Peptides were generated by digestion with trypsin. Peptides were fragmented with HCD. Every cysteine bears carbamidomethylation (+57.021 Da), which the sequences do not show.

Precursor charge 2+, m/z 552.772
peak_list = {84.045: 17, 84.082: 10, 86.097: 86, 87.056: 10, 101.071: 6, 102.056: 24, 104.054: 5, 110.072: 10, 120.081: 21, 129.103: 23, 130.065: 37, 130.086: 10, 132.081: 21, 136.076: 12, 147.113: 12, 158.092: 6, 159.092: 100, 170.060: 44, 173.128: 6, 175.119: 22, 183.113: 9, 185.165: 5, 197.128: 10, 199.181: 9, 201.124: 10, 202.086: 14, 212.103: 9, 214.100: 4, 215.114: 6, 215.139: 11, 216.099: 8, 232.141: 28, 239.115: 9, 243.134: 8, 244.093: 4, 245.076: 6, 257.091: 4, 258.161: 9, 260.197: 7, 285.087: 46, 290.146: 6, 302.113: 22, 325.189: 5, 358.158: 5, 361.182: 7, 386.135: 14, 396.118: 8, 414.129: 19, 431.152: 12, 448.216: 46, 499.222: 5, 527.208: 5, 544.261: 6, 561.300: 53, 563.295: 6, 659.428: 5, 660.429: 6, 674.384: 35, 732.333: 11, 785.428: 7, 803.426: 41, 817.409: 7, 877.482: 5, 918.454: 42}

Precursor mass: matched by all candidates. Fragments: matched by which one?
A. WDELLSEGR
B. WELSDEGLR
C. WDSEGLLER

Option A: WDELLSEGR.

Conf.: 99%
What each peak is: imm. W (159.092), imm. L/I (86.097), y5 (561.300), y4 (448.216), y8 (918.454), y7 (803.426), y6 (674.384), y2 (232.141), imm. E (102.056), y1 (175.119), b2 (302.113), imm. E-H2O (84.045), b3 (431.152), EL-CO internal (215.139), LS internal (201.124), LS-H2O internal (183.113), EL internal (243.134), y4-NH3++ (216.099), y3 (361.182), p-NH3++ (544.261), y2-NH3 (215.114), LS-CO internal (173.128), DE internal (245.076), y1-NH3 (158.092), DEL internal (358.158)